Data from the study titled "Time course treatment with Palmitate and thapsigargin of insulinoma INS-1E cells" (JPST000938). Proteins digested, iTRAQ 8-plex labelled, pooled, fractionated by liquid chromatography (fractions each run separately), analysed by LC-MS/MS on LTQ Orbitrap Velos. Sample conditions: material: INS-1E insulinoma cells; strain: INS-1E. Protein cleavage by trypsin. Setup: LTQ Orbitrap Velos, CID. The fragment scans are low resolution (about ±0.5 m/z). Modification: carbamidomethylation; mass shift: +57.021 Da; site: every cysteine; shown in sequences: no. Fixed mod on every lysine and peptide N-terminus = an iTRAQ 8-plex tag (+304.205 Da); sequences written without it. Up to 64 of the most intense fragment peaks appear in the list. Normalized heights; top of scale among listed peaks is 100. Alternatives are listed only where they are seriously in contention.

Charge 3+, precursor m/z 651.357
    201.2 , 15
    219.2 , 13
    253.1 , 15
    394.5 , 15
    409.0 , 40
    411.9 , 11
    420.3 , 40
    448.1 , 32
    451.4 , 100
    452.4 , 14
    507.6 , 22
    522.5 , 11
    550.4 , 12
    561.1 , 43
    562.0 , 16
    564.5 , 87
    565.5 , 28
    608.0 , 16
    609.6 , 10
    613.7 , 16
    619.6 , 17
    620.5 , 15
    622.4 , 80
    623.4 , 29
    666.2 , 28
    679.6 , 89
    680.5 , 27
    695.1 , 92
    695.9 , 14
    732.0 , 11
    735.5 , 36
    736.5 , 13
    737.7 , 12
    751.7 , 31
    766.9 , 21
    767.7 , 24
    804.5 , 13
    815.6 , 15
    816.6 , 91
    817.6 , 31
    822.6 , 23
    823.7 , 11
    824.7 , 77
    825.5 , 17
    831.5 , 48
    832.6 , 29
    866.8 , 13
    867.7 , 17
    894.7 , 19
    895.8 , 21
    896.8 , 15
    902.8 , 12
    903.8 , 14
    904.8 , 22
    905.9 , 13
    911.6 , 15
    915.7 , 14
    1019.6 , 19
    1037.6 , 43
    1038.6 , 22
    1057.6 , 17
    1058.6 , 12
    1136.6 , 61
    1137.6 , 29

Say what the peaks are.
y1 +K (451.4), y2 +L (564.5), y3 +D (679.6), y4 +H (816.6), y4^2 (409.0), y5 +V (915.7), y6^2 +Q (522.5), y8^2 +SS (609.6), y9^2 +L (666.2), y11^2 +SD (766.9), b1 +D (420.3), b3 +SD (622.4), b4 +L (735.5), b5 +S (822.6), b7 +SQ (1037.6), b8 +V (1136.6), b10^2 +HD (695.1), b11^2 +L (751.7), b5-18 (804.5), b7-18 (1019.6), y1 iso1 (452.4), y2 iso1 (565.5), b3 iso1 (623.4), y3 iso1 (680.5), b4 iso1 (736.5), y4 iso1 (817.6), b5 iso1 (823.7), b7 iso1 (1038.6), b8 iso1 (1137.6)

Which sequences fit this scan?
DSDLSSQVHDLK
Certainty: high

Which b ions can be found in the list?
b1, b3, b4, b5, b7, b8, b10 and b11.

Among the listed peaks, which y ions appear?
y1, y2, y3, y4, y5, y6, y8, y9 and y11.